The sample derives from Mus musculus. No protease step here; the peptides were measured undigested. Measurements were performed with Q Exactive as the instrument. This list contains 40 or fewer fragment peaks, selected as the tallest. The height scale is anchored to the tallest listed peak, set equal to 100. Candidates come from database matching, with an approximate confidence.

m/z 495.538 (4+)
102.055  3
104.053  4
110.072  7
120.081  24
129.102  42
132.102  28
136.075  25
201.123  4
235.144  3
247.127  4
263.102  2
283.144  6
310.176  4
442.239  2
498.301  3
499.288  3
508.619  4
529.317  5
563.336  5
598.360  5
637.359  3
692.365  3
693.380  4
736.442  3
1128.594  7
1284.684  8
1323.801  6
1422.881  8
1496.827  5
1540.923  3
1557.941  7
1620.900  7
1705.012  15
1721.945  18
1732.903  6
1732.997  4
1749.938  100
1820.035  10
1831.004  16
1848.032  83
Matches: {"NDKKKGPKVTVKVYFDL": 0.90}
Molecular formula: C92H151N23O25
Calculated mass: 1978.1251 Da
Matched intensity: 48%
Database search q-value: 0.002
Source protein: Peptidyl-prolyl cis-trans isomerase B (Ppib, P24369)
Protein positions: 34-50
Order taken from the database: N1-V9, T10-V11
Peak annotations:
132.10 y1 +L
247.13 y2 +D
498.30 b9^2+
598.36 b11^2+ +TV
1323.80 b12 +K
1422.88 b13 +V
529.32 b14^3+ +Y
1733.00 b15 +F
1848.03 b16 +D
1831.00 b16-17
1705.01 a15
1820.04 a16
201.12 int(VT)
263.10 int(FD)
120.08 imm. F
136.08 imm. Y